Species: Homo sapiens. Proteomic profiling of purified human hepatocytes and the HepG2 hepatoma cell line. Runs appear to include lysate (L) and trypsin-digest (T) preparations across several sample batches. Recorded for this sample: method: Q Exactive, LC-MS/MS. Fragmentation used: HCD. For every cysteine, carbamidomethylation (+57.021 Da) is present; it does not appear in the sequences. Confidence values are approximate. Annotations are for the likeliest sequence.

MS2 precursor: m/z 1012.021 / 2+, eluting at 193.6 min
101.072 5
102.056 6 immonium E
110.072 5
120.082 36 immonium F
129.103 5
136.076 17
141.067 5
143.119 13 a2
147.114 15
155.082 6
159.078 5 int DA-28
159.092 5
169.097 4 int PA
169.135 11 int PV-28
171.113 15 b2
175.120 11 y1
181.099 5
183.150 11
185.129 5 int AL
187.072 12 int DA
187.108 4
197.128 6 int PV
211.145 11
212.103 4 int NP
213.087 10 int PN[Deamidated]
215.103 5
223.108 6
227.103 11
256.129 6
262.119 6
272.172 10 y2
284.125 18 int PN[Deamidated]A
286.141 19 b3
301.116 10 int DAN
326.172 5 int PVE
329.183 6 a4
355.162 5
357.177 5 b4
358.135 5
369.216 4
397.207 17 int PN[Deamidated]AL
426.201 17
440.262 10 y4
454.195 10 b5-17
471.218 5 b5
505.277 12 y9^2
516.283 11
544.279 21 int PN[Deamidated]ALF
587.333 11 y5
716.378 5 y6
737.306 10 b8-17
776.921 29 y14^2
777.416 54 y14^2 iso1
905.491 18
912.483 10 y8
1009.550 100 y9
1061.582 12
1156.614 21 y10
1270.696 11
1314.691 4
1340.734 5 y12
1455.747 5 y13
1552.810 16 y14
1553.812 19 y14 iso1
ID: GIDANPN[Deamidated]ALFPPVEFPAPR (confidence 0.99)
Elemental formula: C94H139N23O27 | Explained intensity: 73% | Organism: Homo sapiens